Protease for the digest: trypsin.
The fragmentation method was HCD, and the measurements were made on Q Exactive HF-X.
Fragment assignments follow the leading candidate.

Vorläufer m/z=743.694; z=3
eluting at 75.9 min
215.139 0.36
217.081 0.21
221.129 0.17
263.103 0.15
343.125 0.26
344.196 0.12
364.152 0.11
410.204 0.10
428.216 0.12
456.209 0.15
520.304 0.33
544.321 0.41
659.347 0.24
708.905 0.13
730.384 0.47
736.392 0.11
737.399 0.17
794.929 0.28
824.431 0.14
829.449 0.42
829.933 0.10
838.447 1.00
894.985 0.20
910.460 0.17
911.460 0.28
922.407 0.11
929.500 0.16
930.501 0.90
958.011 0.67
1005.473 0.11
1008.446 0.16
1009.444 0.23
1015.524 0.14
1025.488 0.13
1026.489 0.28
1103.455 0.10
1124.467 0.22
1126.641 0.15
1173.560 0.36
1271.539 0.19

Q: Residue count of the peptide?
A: A total of 20 residues.

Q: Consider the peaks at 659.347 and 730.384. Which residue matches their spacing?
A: The match is alanine (A): gap 71.037, residue mass 71.037.

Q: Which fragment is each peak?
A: y(4) at 544.321, y(5) +D at 659.347, y(6) +A at 730.384, y(7) +V at 829.449, y(8) +T at 930.501, y(12)++ at 708.905, y(14)++ +GD at 794.929, y(15)++ +S at 838.447, y(16)++ +I at 894.985, b(2) +TD at 217.081, b(10) at 1103.455, y(15)-NH3++ at 829.933, y(17)-H3PO4++ at 929.500, y(18)-H3PO4++ at 958.011, y(19)-H3PO4++ at 1015.524, b(4)-H3PO4 at 343.125, b(5)-H3PO4 at 456.209, b(10)-H3PO4 at 1005.473

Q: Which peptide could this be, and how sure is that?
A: TDGS[+79.9663]ISGDR[+6.0201]QPVTVADYISR[+6.0201]
Match confidence: 99%

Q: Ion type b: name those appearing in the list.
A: b2 and b10.

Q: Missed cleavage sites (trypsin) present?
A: Zero.

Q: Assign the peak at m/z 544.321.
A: mz=544.321; ion=y(4); description=the last 4 residues (YISR), charge 1+